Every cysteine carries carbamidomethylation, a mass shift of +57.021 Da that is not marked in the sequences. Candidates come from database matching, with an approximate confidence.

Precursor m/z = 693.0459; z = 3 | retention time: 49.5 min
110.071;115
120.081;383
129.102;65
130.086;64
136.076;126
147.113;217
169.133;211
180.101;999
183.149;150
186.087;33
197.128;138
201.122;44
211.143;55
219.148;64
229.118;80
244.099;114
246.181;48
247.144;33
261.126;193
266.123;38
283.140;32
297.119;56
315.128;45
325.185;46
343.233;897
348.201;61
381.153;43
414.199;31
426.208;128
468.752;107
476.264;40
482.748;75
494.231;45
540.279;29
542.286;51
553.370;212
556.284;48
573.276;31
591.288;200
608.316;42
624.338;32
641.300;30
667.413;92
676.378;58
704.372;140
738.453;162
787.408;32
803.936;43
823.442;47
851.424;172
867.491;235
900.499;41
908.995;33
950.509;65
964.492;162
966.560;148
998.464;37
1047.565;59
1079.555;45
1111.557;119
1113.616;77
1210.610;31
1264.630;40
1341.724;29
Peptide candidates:
#1 LM(ox)PLHQDLFVEANPIPVK: 99%
Elemental formula: C96H153N23O26S
Precursor error: +3.9 ppm
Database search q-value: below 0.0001
Neutral mass: 2076.116 Da
Labelled peaks: 110.071 = immonium H, 120.081 = immonium F, 129.102 = y1-H2O, 130.086 = y1-NH3, 147.113 = y1, 183.149 = PL-CO internal, 186.087 = AN internal, 197.128 = b2-CH4SO, 201.122 = DL-CO internal, 211.143 = PL internal, 219.148 = FV-CO internal, 229.118 = DL internal, 246.181 = y2, 247.144 = FV internal, 261.126 = b2, 266.123 = HQ internal, 283.140 = ANP internal, 297.119 = EAN-H2O internal, 315.128 = EAN internal, 325.185 = NPI internal, 343.233 = y3, 348.201 = PLH internal, 381.153 = HQD internal, 414.199 = VEAN internal, 426.208 = b7++, 476.264 = PLHQ internal, 482.748 = b8++, 494.231 = LHQD internal, 553.370 = y5, 556.284 = b9++, 591.288 = PLHQD internal, 608.316 = b5, 667.413 = y6, 704.372 = PLHQDL internal, 738.453 = y7, 787.408 = b7-CH4SO, 803.936 = y14++, 867.491 = y8, 900.499 = y16-NH3++, 908.995 = y16++, 964.492 = b8, 966.560 = y9, 1047.565 = b9-CH4SO, 1111.557 = b9, 1113.616 = y10, 1210.610 = b10, 1341.724 = y12

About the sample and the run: Protein cleavage by trypsin. Spectra were acquired by HCD fragmentation; the instrument was Q Exactive.